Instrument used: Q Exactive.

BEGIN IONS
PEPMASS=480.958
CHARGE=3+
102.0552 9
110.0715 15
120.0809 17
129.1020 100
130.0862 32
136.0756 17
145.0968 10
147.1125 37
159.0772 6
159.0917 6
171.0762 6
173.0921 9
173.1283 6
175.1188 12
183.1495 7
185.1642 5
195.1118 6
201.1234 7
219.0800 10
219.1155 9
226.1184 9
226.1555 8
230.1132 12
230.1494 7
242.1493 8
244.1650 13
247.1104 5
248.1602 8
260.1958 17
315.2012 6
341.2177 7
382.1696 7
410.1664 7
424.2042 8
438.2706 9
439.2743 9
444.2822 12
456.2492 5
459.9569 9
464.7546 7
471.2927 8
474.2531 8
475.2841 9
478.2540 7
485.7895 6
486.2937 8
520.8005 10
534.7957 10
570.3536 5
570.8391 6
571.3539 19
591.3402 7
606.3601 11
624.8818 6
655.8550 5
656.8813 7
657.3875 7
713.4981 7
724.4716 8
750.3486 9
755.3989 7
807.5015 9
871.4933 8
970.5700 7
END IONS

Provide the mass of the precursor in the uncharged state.
1439.852 Da. Working: subtract the proton mass 1.00728 from the m/z, then multiply by 3.

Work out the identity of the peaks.
110.0715 imm H, 129.1020 y1-H2O+, 130.0862 y1-NH3+, 147.1125 y1+, 230.1132 int(TAG), 230.1494 b2+, 242.1493 int(AGL), 260.1958 y2+, 341.2177 int(AGLV), 471.2927 b5+, 475.2841 precursor-NH3+++, 478.2540 b9++, 485.7895 y8++, 534.7957 b10++, 570.3536 b6+, 570.8391 y10++, 591.3402 b11++, 606.3601 y11++, 624.8818 y12-CH4SO++, 656.8813 y12++, 657.3875 y12++ isotope, 724.4716 y6+, 807.5015 y7-CH4SO+, 871.4933 y7+, 970.5700 y8+

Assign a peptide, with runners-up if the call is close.
KTAGLVM(+15.99)THLILK
Match probability: 99%